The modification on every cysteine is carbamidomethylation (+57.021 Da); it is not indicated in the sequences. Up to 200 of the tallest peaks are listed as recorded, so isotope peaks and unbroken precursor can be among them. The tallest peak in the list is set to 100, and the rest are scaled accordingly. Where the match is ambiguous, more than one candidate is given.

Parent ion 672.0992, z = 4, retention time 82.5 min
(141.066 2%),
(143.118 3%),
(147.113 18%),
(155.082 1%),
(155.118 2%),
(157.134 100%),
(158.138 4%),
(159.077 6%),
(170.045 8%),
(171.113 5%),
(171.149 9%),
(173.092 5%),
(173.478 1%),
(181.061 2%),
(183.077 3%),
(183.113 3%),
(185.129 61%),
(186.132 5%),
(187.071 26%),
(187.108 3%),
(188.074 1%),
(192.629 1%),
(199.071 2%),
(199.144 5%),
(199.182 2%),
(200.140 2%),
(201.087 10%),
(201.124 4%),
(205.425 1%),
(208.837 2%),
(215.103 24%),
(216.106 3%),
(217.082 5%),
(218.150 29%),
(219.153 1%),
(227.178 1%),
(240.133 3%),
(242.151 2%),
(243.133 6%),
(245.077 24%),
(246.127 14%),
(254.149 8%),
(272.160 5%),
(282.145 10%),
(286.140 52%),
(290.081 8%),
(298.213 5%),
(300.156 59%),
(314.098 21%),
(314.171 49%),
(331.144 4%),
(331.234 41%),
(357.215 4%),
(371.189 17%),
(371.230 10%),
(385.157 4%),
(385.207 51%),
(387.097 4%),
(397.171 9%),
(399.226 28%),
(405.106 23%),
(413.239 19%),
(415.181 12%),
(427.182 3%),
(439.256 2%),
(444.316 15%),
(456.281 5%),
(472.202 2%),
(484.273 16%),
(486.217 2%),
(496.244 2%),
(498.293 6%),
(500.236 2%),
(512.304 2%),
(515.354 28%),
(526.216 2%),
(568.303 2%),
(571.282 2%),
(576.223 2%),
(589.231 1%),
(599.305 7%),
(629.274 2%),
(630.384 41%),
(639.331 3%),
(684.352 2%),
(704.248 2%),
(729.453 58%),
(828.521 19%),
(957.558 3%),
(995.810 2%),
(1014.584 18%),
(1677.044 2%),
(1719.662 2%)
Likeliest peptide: LAEGDILMTSEAPLGEFYFILIDK
Probability: 90%
Modified residues: none | Formula: C125H193N25O38S | Calculated mass: 2684.3659 Da | Backbone bonds with an ion: 6 of 23 | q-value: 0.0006 | Observed mass: 2684.368 Da | Residues whose order the peaks leave open: L1-A2, L7-D23
Peak labels:
147.11	y1+
157.13	a2+
158.14	a2+ M+1
185.13	b2+
186.13	b2+ M+1
282.15	int LGE-H2O
286.14	int GDI
300.16	int LGE
314.17	b3+
357.22	y3-H2O+
371.19	b4+
399.23	int GDIL
415.18	int EGDI
486.22	b5+
599.31	b6+

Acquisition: The sample: organism: Bacillus sp. Digested with trypsin.